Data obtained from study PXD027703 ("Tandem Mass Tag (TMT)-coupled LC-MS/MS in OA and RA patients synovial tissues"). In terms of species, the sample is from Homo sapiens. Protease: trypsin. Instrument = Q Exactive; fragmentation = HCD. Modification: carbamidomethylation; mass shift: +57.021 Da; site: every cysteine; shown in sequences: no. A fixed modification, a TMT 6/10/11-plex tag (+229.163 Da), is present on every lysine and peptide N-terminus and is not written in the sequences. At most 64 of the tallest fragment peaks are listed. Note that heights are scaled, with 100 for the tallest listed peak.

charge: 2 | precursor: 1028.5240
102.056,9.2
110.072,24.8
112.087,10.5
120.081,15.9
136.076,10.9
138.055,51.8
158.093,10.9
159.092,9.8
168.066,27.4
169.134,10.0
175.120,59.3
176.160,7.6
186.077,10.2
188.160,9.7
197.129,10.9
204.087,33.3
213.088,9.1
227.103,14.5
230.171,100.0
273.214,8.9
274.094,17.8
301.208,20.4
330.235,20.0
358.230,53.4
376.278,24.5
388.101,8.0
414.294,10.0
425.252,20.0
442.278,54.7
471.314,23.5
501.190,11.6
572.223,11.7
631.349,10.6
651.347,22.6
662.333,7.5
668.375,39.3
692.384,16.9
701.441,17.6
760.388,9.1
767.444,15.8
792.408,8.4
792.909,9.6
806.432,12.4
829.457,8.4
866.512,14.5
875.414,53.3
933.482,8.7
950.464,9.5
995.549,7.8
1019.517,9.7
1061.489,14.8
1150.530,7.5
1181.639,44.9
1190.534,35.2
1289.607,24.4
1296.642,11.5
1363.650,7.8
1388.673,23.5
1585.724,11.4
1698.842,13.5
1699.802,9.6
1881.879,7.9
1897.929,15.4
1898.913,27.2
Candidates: {"QLCEDWEVVPEPVAR": "99%"}
Mods: only the fixed ones; Mass error: +1.8 ppm; Intensity explained: 59%; Bonds covered: 11 of 14; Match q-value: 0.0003; Precursor neutral mass: 2055.033 Da
Identified fragments:
- immonium E, 102.056
- immonium R-NH3, 112.087
- y_1-NH3, 158.093
- immonium W, 159.092
- internal VP-CO, 169.134
- y_1, 175.120
- internal VP, 197.129
- internal PE, 227.103
- whole tag, 230.171
- a_1, 330.235
- b_1, 358.230
- y_4-NH3, 425.252
- y_4, 442.278
- b_2, 471.314
- b_3, 631.349
- y_6-NH3, 651.347
- y_6, 668.375
- b_4, 760.388
- y_7, 767.444
- y_8, 866.512
- b_5, 875.414
- y_9, 995.549
- parent-H2O++, 1019.517
- b_6, 1061.489
- y_10, 1181.639
- b_7, 1190.534
- b_8, 1289.607
- b_9, 1388.673
- y_13, 1585.724